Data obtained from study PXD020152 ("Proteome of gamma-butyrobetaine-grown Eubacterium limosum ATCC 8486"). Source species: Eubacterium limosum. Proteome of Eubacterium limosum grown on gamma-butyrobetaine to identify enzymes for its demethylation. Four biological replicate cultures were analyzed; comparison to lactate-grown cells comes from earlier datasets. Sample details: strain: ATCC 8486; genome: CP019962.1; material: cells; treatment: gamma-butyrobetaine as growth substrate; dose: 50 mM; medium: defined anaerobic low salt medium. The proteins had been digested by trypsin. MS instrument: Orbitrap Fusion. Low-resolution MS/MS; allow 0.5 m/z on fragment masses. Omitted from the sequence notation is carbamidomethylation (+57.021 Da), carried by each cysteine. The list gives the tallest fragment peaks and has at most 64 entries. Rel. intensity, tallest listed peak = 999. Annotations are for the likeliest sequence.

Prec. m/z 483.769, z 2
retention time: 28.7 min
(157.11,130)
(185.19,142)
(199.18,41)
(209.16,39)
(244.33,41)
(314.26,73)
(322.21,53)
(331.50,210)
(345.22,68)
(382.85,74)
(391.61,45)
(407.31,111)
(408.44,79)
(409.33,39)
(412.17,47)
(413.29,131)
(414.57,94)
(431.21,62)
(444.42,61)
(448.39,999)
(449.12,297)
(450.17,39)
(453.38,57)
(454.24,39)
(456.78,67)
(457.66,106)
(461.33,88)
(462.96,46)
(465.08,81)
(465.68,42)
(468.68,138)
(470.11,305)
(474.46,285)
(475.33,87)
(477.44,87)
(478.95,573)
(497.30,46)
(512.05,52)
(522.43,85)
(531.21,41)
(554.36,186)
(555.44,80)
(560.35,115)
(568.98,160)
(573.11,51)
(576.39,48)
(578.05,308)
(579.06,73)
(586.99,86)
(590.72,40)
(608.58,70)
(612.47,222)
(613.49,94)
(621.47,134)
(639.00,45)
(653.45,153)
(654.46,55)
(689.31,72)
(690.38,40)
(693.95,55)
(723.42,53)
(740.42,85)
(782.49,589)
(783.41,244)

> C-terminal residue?
Lysine (K).

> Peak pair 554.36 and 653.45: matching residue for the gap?
The interval measures 99.09 and matches valine (V), residue mass 99.07.

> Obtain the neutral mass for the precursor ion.
Applying (m/z − 1.00728) × 2 yields 965.523 Da.

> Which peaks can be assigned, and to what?
244.33  y2+
407.31  y3+
554.36  y4+
653.45  y5+
782.49  y6+
448.39  y7++
185.19  b2+
314.26  b3+
413.29  b4+
560.35  b5+
723.42  b6+
157.11  a2+
555.44  y4+ iso1
654.46  y5+ iso1
783.41  y6+ iso1

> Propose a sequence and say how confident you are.
1) ALEVFYPK (confident, 99%)

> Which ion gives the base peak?
The m/z 448.39 peak is y7++, meaning the last 7 residues (LEVFYPK), charge 2+.

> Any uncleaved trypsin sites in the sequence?
Count: 0.

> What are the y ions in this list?
y2, y3, y4, y5, y6 and y7.